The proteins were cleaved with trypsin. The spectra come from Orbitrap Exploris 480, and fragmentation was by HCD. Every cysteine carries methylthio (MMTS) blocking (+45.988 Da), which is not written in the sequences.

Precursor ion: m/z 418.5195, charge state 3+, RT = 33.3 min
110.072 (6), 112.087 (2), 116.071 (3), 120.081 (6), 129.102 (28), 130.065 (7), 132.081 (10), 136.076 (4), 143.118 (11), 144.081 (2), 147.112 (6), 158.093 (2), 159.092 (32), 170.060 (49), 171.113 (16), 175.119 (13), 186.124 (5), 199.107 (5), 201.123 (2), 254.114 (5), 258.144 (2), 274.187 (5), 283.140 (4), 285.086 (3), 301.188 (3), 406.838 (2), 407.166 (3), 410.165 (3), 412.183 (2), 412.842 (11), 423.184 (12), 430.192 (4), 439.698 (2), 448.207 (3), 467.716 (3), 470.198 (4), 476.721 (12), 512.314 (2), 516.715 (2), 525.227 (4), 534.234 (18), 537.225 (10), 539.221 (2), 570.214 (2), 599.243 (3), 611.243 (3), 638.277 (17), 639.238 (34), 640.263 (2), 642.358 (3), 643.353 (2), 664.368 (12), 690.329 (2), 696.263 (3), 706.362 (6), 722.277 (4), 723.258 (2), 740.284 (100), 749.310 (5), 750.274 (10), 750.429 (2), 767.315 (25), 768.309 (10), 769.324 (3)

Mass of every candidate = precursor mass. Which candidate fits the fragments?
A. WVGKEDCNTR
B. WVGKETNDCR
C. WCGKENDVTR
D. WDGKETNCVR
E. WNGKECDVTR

Selected: D, WDGKETNCVR. The matched b and y ions number 2 for A, 2 for B, 2 for C, 9 for D and 3 for E.

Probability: 99%
Fragment matches: 112.087 = imm R-NH3; 158.093 = y1-NH3; 159.092 = imm W; 175.119 = y1; 274.187 = y2; 412.842 = precursor-NH3 3+; 423.184 = y3; 430.192 = int DGKE; 439.698 = y7-NH3 2+; 448.207 = y7 2+; 467.716 = y8-H2O 2+; 470.198 = b4-NH3; 476.721 = y8 2+; 525.227 = y9-H2O 2+; 534.234 = y9 2+; 537.225 = y4; 599.243 = b5-NH3; 638.277 = y5; 749.310 = y6-H2O; 767.315 = y6